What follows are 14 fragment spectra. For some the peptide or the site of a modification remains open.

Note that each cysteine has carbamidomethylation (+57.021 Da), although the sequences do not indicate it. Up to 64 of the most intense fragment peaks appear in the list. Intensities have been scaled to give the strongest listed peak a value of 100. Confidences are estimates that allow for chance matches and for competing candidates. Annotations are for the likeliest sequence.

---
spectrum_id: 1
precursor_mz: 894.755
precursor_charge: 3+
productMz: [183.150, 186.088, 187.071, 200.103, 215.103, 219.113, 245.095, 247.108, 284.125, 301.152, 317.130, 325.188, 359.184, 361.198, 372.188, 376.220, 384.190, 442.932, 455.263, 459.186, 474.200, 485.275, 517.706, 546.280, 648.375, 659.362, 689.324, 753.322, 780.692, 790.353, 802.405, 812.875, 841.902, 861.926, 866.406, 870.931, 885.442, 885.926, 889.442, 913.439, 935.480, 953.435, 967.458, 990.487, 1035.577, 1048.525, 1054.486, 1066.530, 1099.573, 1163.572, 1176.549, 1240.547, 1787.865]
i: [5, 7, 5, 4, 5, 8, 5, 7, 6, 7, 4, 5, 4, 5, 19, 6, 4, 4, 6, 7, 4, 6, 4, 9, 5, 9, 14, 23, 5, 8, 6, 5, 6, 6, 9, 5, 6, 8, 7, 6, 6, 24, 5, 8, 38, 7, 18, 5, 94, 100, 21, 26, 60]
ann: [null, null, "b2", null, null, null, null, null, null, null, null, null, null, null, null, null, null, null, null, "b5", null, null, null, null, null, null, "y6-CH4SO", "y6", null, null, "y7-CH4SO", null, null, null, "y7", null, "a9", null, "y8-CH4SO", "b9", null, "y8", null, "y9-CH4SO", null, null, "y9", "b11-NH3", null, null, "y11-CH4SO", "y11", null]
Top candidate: GESNAINQVIGQMVDATSISM(+15.99)EQSR as its M+1 isotope
Estimated confidence: very likely, 90%
Alternatives: none

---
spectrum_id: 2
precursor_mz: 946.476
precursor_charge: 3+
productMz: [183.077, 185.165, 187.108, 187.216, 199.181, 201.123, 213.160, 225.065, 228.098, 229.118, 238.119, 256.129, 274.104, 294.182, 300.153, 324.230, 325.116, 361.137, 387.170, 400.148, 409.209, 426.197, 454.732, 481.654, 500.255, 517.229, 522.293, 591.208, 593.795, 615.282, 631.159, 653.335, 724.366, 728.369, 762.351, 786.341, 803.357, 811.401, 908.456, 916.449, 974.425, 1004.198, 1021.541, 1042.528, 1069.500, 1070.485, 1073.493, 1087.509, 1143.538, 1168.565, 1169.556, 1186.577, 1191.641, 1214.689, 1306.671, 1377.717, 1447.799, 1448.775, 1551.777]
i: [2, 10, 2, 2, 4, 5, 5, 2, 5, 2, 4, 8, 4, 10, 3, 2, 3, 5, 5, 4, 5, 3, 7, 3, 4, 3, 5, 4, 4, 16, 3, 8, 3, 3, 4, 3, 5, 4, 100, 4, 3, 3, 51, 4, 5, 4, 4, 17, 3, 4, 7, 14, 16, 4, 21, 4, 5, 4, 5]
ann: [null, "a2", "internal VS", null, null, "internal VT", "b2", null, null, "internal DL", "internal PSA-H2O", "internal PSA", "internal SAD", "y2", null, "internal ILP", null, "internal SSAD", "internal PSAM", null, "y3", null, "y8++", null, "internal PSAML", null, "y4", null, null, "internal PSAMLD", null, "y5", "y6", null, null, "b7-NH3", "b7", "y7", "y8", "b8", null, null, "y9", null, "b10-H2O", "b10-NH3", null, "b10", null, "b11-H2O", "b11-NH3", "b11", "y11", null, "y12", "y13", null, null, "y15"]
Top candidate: LVTEMNDLNGVVSSADGILPSAMLDFK as its M+1 isotope
Estimated confidence: near certain, 99%
Alternatives: none

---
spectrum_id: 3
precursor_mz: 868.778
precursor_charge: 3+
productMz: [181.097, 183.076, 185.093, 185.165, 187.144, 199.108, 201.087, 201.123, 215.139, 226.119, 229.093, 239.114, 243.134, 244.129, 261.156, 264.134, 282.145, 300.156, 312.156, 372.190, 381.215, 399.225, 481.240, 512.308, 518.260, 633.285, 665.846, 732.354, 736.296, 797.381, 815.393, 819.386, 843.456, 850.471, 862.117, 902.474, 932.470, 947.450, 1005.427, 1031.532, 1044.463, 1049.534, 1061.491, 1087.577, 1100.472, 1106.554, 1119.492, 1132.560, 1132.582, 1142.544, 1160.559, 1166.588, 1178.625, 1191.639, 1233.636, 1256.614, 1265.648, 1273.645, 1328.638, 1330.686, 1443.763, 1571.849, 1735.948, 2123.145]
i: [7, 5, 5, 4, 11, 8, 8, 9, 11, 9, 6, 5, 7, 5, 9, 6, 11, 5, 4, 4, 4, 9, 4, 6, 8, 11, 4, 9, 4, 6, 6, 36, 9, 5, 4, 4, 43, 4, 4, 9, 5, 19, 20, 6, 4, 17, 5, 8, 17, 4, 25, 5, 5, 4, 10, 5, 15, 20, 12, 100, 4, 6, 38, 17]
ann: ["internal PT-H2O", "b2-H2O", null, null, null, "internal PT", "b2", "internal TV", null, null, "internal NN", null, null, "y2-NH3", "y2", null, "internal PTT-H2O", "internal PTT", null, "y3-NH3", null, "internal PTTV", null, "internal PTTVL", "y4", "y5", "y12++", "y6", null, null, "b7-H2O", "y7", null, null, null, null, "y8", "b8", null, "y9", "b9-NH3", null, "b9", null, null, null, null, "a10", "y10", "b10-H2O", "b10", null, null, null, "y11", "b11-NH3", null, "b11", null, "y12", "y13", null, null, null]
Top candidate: EAFEDKINNVIPTTVLSVDEQNK as its M+1 isotope
Estimated confidence: near certain, 99%
Alternatives: none

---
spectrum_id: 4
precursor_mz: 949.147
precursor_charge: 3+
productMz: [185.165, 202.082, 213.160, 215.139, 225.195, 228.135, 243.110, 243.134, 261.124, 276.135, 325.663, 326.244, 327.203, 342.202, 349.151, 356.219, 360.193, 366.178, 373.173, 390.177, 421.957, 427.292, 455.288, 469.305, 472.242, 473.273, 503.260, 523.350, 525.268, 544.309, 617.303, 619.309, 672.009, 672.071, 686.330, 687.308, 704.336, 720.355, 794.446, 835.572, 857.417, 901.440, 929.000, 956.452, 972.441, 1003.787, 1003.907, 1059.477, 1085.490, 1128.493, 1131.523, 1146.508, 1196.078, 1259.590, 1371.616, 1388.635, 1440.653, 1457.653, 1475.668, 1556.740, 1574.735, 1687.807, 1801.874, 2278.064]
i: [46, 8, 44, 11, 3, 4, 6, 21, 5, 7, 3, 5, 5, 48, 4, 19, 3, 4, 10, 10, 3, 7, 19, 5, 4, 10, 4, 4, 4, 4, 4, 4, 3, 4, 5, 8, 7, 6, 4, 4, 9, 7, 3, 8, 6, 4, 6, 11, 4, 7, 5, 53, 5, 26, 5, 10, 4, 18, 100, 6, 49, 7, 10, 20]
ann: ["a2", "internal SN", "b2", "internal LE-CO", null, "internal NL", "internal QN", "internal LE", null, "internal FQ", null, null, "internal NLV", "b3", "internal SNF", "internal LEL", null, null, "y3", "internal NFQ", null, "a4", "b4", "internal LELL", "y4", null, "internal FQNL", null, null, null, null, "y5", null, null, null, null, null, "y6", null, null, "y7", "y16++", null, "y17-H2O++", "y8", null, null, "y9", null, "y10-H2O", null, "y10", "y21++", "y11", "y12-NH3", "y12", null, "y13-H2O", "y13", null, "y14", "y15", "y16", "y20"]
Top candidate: VLELLSNFQNLVSEISSDHTFVED(-18.01)K
Estimated confidence: likely, 65%
Alternatives: VLELLSNFQNLVSEISSDHTFVE(-18.01)DK (long shot, 20%)
The fragments leave the site open.

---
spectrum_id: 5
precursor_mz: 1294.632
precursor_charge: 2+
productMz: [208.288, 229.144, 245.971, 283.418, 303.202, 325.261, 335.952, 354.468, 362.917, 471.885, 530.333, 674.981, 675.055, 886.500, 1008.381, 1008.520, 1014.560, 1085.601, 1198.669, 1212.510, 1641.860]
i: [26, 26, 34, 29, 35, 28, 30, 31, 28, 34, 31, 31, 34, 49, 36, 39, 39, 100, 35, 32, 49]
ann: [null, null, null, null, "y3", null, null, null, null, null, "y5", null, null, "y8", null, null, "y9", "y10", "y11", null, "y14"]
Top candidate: ATVDDETDVEQWLAQIDQNIGVK as its M+1 isotope
Estimated confidence: very likely, 90%
Alternatives: none

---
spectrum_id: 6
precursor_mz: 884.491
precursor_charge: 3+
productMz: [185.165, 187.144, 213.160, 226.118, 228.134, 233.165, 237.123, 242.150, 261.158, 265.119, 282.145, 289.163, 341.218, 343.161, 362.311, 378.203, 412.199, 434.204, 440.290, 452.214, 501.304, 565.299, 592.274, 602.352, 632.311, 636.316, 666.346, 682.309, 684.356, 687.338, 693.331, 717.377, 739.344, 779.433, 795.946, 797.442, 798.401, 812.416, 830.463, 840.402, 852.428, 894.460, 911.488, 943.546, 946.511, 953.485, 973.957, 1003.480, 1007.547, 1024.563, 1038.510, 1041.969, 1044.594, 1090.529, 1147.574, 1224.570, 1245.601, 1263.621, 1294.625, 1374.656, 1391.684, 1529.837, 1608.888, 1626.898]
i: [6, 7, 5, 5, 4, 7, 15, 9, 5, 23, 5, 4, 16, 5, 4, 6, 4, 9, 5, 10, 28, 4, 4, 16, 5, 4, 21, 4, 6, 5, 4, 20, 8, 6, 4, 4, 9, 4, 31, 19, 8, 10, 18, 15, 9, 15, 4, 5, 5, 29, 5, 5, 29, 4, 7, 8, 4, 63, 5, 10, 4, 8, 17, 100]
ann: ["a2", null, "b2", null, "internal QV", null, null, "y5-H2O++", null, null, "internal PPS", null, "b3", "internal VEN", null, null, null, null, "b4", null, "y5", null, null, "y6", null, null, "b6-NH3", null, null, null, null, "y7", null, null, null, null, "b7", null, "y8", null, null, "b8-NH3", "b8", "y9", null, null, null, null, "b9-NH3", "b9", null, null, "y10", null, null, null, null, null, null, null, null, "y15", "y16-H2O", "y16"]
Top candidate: VIQVENDLLPPSSTLTLIDTPGSIK as its M+1 isotope
Estimated confidence: near certain, 98%
Alternatives: none

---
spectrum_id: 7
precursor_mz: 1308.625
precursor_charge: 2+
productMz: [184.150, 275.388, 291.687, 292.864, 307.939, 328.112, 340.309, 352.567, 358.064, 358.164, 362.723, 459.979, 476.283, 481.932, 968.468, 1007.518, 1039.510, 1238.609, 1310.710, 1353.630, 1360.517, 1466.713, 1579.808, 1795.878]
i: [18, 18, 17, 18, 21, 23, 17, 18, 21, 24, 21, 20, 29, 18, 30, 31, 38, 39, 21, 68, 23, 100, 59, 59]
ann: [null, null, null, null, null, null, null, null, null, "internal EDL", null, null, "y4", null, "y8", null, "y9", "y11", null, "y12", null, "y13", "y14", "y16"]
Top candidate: VAEDLEYSELLDQAATFEDSTLR as its M+1 isotope
Estimated confidence: very likely, 90%
Alternatives: none

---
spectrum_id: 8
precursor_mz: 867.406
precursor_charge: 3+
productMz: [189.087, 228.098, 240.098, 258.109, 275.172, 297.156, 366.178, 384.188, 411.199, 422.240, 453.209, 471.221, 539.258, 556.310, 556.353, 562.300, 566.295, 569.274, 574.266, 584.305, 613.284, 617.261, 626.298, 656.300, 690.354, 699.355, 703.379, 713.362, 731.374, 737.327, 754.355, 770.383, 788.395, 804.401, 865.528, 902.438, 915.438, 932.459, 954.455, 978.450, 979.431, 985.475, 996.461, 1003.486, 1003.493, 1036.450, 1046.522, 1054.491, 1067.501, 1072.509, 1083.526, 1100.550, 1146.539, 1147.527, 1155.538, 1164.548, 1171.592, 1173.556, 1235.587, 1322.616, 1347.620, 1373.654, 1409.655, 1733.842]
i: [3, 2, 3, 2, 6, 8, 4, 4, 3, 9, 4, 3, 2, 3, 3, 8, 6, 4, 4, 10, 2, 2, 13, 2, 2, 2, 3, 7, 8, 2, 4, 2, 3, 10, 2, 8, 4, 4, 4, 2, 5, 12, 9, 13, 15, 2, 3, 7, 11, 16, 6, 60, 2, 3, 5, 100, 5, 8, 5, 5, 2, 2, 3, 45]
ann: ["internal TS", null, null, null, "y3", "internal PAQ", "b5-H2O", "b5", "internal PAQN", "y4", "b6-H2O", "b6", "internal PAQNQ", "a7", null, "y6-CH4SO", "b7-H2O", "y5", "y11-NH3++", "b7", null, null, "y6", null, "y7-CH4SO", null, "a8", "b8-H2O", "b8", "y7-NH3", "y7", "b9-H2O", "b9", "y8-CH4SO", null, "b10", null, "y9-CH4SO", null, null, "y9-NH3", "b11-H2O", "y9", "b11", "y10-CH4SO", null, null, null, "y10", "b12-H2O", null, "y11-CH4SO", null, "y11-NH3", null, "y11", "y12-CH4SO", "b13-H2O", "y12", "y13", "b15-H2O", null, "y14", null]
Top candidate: PAGGTSLFGNTSTSSAPAQNQGM(+15.99)FGAK
Estimated confidence: very likely, 90%
Alternatives: none

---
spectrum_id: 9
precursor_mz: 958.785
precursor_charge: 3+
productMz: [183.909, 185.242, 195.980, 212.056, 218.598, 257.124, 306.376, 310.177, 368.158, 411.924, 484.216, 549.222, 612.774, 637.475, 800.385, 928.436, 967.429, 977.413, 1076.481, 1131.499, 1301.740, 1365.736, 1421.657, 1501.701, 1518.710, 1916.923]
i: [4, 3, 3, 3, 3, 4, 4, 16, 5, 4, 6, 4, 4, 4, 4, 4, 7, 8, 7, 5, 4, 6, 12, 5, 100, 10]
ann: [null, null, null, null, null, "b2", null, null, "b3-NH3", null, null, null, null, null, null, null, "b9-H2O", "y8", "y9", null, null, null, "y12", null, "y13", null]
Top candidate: QQQQQGTGEGQALPPTFVEEQSDQNK as its M+2 isotope
Estimated confidence: toss-up, 60%
Alternatives: something unlisted (toss-up, 40%)

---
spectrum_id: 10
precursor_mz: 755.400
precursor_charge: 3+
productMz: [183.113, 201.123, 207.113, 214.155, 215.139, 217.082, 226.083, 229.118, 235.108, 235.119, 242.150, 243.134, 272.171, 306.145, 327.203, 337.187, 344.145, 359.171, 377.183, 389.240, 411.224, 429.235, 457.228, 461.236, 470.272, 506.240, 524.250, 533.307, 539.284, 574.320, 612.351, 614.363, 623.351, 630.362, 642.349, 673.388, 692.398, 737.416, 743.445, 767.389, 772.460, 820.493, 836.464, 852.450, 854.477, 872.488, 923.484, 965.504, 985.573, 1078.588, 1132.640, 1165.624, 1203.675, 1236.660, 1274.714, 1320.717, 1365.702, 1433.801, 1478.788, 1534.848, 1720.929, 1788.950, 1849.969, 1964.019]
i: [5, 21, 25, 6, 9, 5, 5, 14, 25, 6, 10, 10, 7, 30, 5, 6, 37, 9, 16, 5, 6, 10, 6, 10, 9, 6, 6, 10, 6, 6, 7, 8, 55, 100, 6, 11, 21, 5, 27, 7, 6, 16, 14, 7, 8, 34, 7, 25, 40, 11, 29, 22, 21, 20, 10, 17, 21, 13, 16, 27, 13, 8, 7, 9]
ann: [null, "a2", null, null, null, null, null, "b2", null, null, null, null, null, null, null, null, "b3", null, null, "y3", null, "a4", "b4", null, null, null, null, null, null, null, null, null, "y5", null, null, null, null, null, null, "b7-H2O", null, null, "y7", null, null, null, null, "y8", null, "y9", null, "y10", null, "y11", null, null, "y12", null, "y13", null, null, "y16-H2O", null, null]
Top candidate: LDDIQTVIEASLENVPHIEK as its M+1 isotope
Estimated confidence: near certain, 99%
Alternatives: none

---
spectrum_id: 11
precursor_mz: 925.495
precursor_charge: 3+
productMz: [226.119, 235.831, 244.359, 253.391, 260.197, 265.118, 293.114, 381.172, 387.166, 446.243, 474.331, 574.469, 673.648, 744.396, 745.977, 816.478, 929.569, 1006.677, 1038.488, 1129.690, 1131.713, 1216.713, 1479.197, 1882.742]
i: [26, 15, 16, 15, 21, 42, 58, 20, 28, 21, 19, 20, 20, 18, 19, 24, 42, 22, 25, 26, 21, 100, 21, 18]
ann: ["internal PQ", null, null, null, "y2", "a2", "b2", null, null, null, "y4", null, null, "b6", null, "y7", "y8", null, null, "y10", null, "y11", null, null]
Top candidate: EYLPQINDIDNQISSLLNEVTIIK as its M+2 isotope
Estimated confidence: very likely, 90%
Alternatives: none

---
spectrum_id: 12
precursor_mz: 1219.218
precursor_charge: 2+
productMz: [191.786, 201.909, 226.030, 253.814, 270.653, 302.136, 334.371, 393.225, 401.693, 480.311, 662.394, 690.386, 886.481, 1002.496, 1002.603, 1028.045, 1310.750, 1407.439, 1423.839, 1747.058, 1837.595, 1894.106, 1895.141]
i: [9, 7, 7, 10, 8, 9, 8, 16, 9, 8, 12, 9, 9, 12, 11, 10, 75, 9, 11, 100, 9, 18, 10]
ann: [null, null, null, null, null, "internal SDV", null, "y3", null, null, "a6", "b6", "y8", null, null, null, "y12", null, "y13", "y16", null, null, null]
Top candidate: KSDVIFPILIPTLLAPPIDAFR as its M+1 isotope
Estimated confidence: very likely, 90%
Alternatives: none

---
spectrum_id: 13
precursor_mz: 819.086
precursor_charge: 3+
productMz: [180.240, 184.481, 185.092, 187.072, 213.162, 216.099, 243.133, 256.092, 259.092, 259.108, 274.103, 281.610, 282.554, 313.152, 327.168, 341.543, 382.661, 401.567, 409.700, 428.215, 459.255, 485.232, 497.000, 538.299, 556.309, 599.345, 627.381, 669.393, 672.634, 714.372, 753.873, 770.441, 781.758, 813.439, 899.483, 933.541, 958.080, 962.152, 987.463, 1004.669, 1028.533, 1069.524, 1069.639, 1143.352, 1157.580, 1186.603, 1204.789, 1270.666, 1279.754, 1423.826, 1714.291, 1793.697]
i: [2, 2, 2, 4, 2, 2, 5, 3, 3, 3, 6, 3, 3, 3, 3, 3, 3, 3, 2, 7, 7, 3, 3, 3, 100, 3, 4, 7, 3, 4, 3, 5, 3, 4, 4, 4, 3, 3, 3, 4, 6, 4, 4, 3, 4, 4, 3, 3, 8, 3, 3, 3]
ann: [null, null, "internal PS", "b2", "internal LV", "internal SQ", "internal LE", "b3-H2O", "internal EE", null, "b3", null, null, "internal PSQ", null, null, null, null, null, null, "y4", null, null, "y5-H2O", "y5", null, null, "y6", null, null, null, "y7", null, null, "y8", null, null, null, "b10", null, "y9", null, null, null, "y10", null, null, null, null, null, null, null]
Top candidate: GESVDASDLLVVLEEETLPPSQK
Estimated confidence: near certain, 99%
Alternatives: none

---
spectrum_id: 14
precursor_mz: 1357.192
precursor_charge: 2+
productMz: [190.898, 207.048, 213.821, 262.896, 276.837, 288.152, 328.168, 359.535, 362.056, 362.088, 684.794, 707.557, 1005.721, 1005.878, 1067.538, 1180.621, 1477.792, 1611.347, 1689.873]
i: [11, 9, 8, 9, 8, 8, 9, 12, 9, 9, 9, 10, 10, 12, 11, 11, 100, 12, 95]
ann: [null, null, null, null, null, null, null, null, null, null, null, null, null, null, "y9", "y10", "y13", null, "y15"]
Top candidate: ISLNYFDGLPDPSLLNSLYSNELK as its M+1 isotope
Estimated confidence: toss-up, 60%
Alternatives: something unlisted (toss-up, 40%)

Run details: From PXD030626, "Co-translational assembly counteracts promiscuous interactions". This one is from Saccharomyces cerevisiae. Digested with trypsin. Run on Orbitrap Fusion Lumos. Charge deconvolution was applied to those fragments whose charge was readable.